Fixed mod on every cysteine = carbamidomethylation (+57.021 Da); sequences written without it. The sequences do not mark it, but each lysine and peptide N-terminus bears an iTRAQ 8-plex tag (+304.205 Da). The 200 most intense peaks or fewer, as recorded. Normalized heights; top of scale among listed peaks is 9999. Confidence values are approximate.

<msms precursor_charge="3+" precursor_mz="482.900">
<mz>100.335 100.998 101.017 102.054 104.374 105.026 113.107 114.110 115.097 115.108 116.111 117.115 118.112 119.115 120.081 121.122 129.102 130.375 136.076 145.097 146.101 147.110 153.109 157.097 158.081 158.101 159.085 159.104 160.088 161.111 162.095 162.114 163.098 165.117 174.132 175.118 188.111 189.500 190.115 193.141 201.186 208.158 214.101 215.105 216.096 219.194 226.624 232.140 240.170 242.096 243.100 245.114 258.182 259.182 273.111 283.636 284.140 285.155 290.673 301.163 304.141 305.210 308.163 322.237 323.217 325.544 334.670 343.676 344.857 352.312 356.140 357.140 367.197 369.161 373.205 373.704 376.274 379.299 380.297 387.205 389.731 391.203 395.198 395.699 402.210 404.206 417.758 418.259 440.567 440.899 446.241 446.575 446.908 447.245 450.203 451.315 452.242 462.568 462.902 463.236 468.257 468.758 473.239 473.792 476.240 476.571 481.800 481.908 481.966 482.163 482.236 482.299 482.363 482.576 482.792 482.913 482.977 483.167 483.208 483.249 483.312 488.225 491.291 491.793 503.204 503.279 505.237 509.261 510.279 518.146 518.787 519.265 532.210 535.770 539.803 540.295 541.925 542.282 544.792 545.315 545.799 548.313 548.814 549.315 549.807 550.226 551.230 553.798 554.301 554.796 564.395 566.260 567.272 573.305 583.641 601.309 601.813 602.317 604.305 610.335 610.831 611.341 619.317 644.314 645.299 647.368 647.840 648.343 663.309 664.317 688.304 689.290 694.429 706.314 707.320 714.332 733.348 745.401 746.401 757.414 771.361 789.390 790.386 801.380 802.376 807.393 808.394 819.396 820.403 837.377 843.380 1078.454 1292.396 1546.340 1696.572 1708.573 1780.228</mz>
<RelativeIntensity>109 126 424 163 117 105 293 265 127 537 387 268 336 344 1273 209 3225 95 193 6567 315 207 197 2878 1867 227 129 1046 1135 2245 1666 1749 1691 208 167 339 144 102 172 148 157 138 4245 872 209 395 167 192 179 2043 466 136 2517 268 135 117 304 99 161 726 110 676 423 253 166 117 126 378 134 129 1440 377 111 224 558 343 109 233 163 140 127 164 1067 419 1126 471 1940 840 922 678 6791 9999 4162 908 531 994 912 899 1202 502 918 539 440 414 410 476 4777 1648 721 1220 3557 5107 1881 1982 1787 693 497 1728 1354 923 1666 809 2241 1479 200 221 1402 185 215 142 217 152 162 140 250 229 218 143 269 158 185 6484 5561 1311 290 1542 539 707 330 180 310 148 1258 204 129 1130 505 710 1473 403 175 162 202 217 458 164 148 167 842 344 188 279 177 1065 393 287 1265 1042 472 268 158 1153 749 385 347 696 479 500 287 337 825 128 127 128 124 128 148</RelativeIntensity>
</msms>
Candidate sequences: {"M[Oxidation]DFEVSQDR": "90%"}
Chemical formula: C53[13C]7H95N16[15N]O22S
Calculated monoisotopic mass: 1445.6763 Da
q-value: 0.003
Protein match: Uncharacterized protein (PHATR_44192, B5Y5M8)
Location: 275-283
Neutral mass: 1445.678 Da
Labelled peaks:
* 604.305 = y5
* 505.237 = y4
* 733.348 = y6
* 567.272 = b2
* 452.242 = b1
* 843.380 = b4
* 305.210 = intact tag
* 115.108 = reporter
* 116.111 = reporter
* 119.115 = reporter
* 175.118 = y1
* 118.112 = reporter
* 113.107 = reporter
* 714.332 = b3
* 117.115 = reporter
* 114.110 = reporter
* 121.122 = reporter
* 102.054 = imm. E

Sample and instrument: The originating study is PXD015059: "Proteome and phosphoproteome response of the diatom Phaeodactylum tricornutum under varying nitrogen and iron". The origin of the sample is Phaeodactylum tricornutum. Experimental condition: material: cells. Digest: trypsin. Analysis was carried out on LTQ Orbitrap Velos.